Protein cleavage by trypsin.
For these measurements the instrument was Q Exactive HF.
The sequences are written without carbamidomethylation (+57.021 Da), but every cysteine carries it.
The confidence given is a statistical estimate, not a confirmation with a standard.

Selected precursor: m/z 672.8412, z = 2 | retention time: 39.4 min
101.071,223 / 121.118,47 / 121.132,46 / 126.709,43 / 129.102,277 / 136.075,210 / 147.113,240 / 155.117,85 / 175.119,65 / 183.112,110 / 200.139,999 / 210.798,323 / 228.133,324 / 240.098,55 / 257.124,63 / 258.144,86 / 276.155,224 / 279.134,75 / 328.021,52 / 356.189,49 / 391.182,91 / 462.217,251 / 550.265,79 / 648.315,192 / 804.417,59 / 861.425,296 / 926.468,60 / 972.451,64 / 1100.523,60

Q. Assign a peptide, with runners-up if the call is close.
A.
* NIQQGGVSVADEK (99%)

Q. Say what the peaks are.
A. 101.071 (Q immonium), 129.102 (y1-18), 147.113 (y1), 200.139 (a2), 228.133 (b2), 257.124 (QQ internal), 258.144 (y2-18), 276.155 (y2), 356.189 (b3), 391.182 (y3), 462.217 (y4), 550.265 (y11-18(2+)), 648.315 (y6), 804.417 (y8), 861.425 (y9), 972.451 (y10-17), 1100.523 (y11-17)

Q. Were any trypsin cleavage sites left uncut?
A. None.

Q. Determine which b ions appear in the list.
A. b2 and b3.